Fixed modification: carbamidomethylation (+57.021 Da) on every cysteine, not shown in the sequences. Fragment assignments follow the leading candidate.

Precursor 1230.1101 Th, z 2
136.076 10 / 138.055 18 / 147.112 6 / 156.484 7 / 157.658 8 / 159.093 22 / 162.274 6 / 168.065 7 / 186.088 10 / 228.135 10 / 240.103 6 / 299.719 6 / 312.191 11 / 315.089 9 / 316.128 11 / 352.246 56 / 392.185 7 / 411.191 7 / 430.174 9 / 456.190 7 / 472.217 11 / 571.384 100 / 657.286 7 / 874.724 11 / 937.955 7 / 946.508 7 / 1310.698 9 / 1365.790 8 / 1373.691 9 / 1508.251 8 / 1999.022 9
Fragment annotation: [(147.112, "y1"), (571.384, "y5"), (1365.790, "y12"), (316.128, "b2"), (430.174, "b3"), (312.191, "int(PTL)"), (136.076, "imm Y"), (159.093, "imm W")]
Rank 1: WENAAETYEAYVQAYVPTLLK, 90%
Chemical formula: C115H167N25O35
Precursor error: +0.0 ppm
Intensity explained: 42%
Backbone bonds with an ion: 5 of 20
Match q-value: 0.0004
Protein's organism: Trypanosoma brucei
Observed mass: 2458.206 Da

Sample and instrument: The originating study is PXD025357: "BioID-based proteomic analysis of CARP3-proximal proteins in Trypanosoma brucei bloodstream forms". The sample is from Trypanosoma brucei. Sample conditions: material: cells; time: bloodstream form. The protease used was trypsin. Spectra were acquired on Q Exactive. Fragments with a clear isotope pattern were recalculated as singly charged ions.